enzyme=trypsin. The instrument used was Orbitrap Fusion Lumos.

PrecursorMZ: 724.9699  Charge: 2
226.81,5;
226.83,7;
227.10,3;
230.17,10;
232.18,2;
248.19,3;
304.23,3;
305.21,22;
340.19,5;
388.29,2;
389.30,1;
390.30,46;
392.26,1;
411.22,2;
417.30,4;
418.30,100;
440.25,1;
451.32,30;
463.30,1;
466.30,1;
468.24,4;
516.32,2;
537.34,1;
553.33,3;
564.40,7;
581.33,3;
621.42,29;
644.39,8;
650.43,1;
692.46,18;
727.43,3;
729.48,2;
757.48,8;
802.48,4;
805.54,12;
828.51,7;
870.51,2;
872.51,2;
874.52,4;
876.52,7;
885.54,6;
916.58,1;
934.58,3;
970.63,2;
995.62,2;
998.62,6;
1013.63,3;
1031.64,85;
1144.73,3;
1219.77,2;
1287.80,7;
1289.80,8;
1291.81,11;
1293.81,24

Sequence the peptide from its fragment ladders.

Precursor at m/z 724.9699 and 2+, hence neutral mass 1447.925 Da.

With water plus a proton (19.018) as the starting point, the y ladder from the C-terminus reads:
y1 451.32: +432.30 = K(+304.21)
y2 564.40: +113.08 = L/I
y3 621.42: +57.02 = G
y4 692.46: +71.04 = A
y5 805.54: +113.08 = L/I
y6 934.58: +129.04 = E
y7 1031.64: +97.06 = P
What remains between the final y ion and the whole peptide (MH+)? 417.29 = L/I with the terminal +304.21

From a start of one proton (1.007), the b ions read from the N-terminal end:
b1 418.30: +417.29 = L/I with the terminal +304.21
b3 644.39: +226.09 = possibly E + P (order not shown)
b4 757.48: +113.09 = L/I
b5 828.51: +71.03 = A
b6 885.54: +57.03 = G
b7 998.62: +113.08 = L/I
Subtract the last b ion from the whole peptide (MH+, less water): 432.30 = K(+304.21)

Peptide matched to the spectrum: (+304.21)-IPELAGIK(+304.21), computed mass 1447.926 Da. These steps cannot tell L from I.

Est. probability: 0.99
Ions assigned:
227.10	internal PE
305.21	cleaved tag
340.19	internal PEL
390.30	a1
411.22	internal PELA
418.30	b1
451.32	y1
468.24	internal PELAG
516.32	y7++
564.40	y2
581.33	internal PELAGI
621.42	y3
644.39	b3
692.46	y4
729.48	a4
757.48	b4
805.54	y5
828.51	b5
885.54	b6
916.58	y6-H2O
934.58	y6
970.63	a7
998.62	b7
1013.63	y7-H2O
1031.64	y7